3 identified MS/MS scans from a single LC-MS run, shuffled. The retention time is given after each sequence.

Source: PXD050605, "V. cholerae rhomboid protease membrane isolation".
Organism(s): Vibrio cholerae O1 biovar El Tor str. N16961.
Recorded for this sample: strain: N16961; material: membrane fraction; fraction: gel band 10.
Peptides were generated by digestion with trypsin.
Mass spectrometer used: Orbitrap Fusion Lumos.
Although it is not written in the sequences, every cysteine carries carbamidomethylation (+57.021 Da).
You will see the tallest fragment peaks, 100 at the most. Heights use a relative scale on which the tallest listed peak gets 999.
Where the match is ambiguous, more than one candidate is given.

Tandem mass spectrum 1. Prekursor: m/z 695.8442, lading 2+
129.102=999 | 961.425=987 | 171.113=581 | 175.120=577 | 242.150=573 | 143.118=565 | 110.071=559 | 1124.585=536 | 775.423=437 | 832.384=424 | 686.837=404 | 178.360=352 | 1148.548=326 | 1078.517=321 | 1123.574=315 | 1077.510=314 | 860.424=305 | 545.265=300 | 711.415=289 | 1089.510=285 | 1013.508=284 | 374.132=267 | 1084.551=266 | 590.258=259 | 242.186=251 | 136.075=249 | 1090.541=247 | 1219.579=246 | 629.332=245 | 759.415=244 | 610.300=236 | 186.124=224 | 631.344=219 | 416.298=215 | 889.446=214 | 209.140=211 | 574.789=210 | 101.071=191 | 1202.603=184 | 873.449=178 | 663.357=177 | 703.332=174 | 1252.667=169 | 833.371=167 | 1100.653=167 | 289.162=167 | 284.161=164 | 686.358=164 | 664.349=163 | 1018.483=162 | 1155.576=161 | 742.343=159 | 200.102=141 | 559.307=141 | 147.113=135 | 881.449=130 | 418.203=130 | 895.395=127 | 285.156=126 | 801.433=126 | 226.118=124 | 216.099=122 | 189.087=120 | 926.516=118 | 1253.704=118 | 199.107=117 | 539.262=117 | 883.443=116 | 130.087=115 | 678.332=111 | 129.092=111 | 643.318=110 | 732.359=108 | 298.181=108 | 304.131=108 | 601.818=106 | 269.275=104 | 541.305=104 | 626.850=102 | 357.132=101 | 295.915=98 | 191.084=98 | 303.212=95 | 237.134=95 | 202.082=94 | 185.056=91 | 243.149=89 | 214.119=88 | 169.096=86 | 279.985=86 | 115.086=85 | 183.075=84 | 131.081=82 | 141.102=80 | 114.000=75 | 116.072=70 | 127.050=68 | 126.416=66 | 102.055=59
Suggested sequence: STLKEELGDENR (0.99)
Annotation:
961.425	y8
175.120	y1
832.384	y7
686.837	precursor-H2O++
545.265	y9++
1089.510	y9
590.258	y5
1202.603	y10
703.332	y6
289.162	y2
284.161	b3-H2O
559.307	b5
418.203	y3
801.433	b7
189.087	b2
643.318	y11-H2O++
541.305	b5-H2O
102.055	imm E
RT: 14.9 min

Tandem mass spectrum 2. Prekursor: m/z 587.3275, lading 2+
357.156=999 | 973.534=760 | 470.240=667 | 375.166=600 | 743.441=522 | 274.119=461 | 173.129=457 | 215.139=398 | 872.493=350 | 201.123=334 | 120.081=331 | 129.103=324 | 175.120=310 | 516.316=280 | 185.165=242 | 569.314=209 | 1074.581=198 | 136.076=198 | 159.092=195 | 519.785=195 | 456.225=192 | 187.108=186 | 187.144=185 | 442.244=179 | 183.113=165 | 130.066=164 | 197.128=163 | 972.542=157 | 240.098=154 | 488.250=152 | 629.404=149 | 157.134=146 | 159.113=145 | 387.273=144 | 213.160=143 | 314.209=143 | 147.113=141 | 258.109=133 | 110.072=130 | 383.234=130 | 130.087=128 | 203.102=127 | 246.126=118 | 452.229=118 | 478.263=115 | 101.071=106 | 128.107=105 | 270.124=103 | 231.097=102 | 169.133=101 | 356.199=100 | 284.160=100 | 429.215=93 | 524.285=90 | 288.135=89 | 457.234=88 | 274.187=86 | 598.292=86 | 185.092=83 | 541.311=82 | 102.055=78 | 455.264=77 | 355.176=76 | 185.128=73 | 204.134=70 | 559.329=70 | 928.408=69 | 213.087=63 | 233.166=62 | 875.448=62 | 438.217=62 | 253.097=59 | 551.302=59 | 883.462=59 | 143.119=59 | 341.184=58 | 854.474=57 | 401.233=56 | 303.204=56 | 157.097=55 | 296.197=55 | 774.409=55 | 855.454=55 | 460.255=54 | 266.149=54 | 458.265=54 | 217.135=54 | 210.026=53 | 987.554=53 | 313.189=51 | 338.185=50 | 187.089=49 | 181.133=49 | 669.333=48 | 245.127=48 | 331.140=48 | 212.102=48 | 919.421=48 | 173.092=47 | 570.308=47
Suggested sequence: VTTQ[Deamidated]NLEIVR (0.95)
Annotation:
973.534	y8
743.441	y6
173.129	a2
872.493	y7
201.123	b2
175.120	y1
516.316	y4
1074.581	y9
183.113	b2-H2O
629.404	y5
387.273	y3
478.263	y8-H2O++
284.160	b3-H2O
274.187	y2
102.055	imm E
854.474	y7-H2O
855.454	y7-NH3
RT: 18.1 min

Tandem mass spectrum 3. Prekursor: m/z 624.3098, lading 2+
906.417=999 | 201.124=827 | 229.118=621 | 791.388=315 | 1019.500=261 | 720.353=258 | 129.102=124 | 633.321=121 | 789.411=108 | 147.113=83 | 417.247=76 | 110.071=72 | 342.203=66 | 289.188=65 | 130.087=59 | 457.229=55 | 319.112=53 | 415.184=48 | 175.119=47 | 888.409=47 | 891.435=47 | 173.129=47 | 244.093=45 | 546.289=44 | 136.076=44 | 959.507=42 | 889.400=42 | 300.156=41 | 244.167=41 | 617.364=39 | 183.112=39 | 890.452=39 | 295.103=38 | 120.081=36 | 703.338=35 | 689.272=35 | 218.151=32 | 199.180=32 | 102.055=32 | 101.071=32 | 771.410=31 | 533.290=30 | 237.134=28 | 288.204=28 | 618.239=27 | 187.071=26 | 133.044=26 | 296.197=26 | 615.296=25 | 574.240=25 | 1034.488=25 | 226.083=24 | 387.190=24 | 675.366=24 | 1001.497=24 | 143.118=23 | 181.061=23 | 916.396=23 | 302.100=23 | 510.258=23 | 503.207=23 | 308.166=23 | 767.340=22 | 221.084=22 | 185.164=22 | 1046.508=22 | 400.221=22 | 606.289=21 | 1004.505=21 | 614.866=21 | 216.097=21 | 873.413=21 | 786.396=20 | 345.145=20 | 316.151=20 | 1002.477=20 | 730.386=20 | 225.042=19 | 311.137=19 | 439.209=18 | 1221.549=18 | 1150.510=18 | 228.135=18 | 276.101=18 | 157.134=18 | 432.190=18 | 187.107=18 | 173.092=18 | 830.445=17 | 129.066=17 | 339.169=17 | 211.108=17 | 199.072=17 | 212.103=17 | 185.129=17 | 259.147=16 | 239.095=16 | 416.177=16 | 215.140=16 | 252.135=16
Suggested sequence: DLIDASSEQAAK (0.99)
Annotation:
906.417	y9
201.124	a2
229.118	b2
791.388	y8
1019.500	y10
720.353	y7
129.102	y1-H2O
633.321	y6
147.113	y1
417.247	y4
342.203	b3
289.188	y3
130.087	y1-NH3
457.229	b4
888.409	y9-H2O
546.289	y5
300.156	internal IDA
218.151	y2
102.055	imm E
101.071	imm Q
187.071	internal DA
615.296	b6
387.190	y8-H2O++
1001.497	y10-H2O
510.258	y10++
400.221	y4-NH3
1002.477	y10-NH3
211.108	b2-H2O
416.177	internal SEQA
RT: 16.2 min